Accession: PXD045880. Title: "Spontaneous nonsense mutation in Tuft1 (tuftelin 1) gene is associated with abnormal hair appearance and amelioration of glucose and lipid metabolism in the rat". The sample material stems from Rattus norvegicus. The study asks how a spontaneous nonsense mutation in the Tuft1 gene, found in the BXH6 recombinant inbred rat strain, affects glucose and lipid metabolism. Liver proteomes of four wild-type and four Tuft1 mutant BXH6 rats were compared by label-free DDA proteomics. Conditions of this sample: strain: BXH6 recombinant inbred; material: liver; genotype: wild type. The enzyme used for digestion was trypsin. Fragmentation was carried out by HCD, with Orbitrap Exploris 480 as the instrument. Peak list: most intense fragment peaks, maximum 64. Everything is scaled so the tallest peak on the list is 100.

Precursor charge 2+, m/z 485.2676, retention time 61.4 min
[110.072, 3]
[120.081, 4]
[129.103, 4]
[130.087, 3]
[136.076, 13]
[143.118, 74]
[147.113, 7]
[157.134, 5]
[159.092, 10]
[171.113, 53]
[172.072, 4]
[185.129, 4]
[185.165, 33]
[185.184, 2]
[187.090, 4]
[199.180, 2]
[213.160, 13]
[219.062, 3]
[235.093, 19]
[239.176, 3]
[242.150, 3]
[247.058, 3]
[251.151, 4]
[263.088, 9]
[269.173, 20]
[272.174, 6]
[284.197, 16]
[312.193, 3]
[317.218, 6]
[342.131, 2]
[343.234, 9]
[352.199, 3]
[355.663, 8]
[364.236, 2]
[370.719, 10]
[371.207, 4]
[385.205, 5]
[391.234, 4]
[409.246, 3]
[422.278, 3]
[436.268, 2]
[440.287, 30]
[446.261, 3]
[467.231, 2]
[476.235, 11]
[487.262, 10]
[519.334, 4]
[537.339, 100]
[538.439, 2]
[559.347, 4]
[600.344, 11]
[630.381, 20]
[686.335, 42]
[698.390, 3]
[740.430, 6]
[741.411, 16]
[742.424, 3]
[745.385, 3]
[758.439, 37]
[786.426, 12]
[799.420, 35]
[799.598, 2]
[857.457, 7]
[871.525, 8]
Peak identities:
ion	m/z
y1	147.11
y3	343.23
y4	440.29
y5	537.34
y5++	269.17
y6	686.34
y7	799.42
b2	171.11
b3	284.20
y1-H2O	129.10
y1-NH3	130.09
y4-H2O	422.28
a2	143.12
internal-C(+45.99)P-CO	219.06
internal-LC(+45.99)-CO	235.09
internal-C(+45.99)P	247.06
internal-LC(+45.99)	263.09
internal-PPPV	391.23
Likeliest peptide: AVLC(+45.99)PPPVK
Est. probability: 99%
Chemical formula: C44H76N10O10S2
Calculated mass: 968.5187 Da
Precursor error: +2.0 ppm
Explained intensity: 57%
Bond coverage: 6 of 8
Residues whose order the peaks leave open: A1-V2, P7-V8
Further peaks fit a co-eluting peptide: VLQALEGLK [z=2] - b2 213.16, y3 317.22, y4 446.26, y5 559.35, y6 630.38, y7 758.44, y8 871.53